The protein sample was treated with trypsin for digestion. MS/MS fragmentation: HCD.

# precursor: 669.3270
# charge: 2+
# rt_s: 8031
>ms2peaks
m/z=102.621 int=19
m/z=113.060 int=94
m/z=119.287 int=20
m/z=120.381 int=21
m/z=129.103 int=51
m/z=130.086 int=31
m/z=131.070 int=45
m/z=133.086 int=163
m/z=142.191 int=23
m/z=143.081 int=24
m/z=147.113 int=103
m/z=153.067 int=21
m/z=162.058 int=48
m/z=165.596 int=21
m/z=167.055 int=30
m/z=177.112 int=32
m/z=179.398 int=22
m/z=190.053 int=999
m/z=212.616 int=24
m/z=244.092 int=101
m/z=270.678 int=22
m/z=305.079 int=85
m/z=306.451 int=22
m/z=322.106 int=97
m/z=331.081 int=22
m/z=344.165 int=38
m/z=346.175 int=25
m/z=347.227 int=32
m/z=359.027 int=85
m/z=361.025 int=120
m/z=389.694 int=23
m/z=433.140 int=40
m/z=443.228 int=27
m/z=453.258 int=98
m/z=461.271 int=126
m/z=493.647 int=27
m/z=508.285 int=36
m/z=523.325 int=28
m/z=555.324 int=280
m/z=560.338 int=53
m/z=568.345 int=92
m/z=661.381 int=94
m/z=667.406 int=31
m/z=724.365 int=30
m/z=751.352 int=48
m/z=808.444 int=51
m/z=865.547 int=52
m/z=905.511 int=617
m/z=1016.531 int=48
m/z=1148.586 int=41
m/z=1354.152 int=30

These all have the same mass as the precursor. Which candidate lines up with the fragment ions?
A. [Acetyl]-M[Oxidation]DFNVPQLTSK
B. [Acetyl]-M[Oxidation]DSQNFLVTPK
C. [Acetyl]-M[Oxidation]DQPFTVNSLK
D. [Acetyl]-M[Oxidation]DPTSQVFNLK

Chosen: C ([Acetyl]-M[Oxidation]DQPFTVNSLK).

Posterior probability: 99%
Ions assigned:
ion	m/z
y1-18	129.103
y1-17	130.086
y1	147.113
a1	162.058
b1	190.053
internal-DQ	244.092
b2	305.079
internal-PFT	346.175
y3	347.227
b3	433.140
y8(2+)	453.258
y4	461.271
y9-18(2+)	508.285
y5	560.338
y6	661.381
y7	808.444
y8	905.511
y9-17	1016.531
y10	1148.586